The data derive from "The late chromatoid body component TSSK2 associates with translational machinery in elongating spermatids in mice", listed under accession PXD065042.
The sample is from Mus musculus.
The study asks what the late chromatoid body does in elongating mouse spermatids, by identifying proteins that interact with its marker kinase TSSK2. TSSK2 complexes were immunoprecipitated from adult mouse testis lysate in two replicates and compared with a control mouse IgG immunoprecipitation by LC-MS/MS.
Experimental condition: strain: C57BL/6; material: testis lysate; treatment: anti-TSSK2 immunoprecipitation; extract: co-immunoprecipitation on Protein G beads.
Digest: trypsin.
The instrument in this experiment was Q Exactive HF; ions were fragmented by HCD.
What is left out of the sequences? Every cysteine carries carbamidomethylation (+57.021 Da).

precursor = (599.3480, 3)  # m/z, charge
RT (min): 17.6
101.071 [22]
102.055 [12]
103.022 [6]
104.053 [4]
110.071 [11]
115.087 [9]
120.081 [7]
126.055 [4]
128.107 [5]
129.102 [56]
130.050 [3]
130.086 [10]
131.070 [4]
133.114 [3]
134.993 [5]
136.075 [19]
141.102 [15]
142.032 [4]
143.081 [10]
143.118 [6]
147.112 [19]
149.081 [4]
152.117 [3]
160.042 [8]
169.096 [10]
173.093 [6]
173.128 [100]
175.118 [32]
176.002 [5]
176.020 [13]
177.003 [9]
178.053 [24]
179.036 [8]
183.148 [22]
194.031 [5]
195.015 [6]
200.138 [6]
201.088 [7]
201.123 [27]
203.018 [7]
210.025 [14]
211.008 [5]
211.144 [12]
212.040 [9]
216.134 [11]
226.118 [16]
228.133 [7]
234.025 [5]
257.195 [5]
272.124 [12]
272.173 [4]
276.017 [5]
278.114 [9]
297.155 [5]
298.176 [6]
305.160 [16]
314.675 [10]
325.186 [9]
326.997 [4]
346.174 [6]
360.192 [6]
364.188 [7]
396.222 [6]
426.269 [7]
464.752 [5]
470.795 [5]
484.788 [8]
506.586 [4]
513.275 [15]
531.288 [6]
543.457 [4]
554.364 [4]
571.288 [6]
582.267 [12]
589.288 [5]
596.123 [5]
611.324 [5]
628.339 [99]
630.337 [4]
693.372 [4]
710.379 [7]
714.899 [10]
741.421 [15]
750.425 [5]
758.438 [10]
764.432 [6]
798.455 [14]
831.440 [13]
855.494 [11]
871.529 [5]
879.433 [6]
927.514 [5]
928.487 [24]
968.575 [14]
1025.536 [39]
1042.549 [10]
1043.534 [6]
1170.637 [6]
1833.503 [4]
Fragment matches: 173.128 (a2), 628.339 (y5), 1025.536 (y9-NH3), 175.118 (y1), 201.123 (b2), 513.275 (y4-H2O), 741.421 (y6), 798.455 (y14++), 102.055 (immonium E), 314.675 (y5++), 1042.549 (y9), 426.269 (int. PLSK), 1170.637 (y10), 531.288 (y4), 298.176 (b3), 927.514 (y8), 554.364 (int. PLSKK)
Suggested sequence: TVPLSKKDSVIPENIR
Reliability: 98%
Other candidates: n/a
Mods: none; Calculated mass: 1795.0203 Da; Share of listed intensity explained: 36%; Cleavages seen: 9 of 15; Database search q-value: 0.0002; Protein's organism: Mus musculus; Observed mass: 1795.022 Da
Probably co-isolated: APQVYTIPPPKEQMAK, charge 3, m/z 599.99; its peaks: 147.112 (y1), 169.096 (b2), 297.155 (b3), 396.222 (b4), 831.440 (y7), 928.487 (y8)